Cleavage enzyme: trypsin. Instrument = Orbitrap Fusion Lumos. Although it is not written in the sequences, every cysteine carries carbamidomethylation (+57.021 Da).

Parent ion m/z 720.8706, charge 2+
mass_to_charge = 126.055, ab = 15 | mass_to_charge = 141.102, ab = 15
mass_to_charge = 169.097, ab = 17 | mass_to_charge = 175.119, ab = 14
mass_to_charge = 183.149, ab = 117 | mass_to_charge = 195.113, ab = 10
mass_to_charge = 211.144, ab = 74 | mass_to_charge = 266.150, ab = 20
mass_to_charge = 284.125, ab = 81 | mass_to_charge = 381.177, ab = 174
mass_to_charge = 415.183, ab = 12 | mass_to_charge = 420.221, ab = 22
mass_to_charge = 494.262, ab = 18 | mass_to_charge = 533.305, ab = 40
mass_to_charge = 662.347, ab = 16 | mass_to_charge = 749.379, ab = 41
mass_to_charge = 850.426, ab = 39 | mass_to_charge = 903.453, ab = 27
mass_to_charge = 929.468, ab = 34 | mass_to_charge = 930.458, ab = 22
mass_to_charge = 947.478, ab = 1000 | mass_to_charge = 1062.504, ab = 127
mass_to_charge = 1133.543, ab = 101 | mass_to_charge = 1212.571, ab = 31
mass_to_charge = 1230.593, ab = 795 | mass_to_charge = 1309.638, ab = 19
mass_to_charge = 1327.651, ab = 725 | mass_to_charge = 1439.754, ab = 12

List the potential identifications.
LPPADPTSEISGTR
ID confidence: high
Next best: nothing close

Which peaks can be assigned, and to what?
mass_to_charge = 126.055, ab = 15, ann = none | mass_to_charge = 141.102, ab = 15, ann = internal-PA-CO
mass_to_charge = 169.097, ab = 17, ann = internal-PA | mass_to_charge = 175.119, ab = 14, ann = y1
mass_to_charge = 183.149, ab = 117, ann = a2 | mass_to_charge = 195.113, ab = 10, ann = internal-PP
mass_to_charge = 211.144, ab = 74, ann = b2 | mass_to_charge = 266.150, ab = 20, ann = internal-PPA
mass_to_charge = 284.125, ab = 81, ann = internal-PAD | mass_to_charge = 381.177, ab = 174, ann = internal-PPAD
mass_to_charge = 415.183, ab = 12, ann = internal-PTSE | mass_to_charge = 420.221, ab = 22, ann = y4
mass_to_charge = 494.262, ab = 18, ann = b5 | mass_to_charge = 533.305, ab = 40, ann = y5
mass_to_charge = 662.347, ab = 16, ann = y6 | mass_to_charge = 749.379, ab = 41, ann = y7
mass_to_charge = 850.426, ab = 39, ann = y8 | mass_to_charge = 903.453, ab = 27, ann = none
mass_to_charge = 929.468, ab = 34, ann = y9-H2O | mass_to_charge = 930.458, ab = 22, ann = y9-NH3
mass_to_charge = 947.478, ab = 1000, ann = y9 | mass_to_charge = 1062.504, ab = 127, ann = y10
mass_to_charge = 1133.543, ab = 101, ann = y11 | mass_to_charge = 1212.571, ab = 31, ann = none
mass_to_charge = 1230.593, ab = 795, ann = y12 | mass_to_charge = 1309.638, ab = 19, ann = y13-H2O
mass_to_charge = 1327.651, ab = 725, ann = y13 | mass_to_charge = 1439.754, ab = 12, ann = none

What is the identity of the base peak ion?
It is y9 at m/z 947.478: the last 9 residues (PTSEISGTR), charge 1+.

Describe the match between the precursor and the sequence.
By calculation the m/z is 720.8701, which means an error of +0.7 ppm.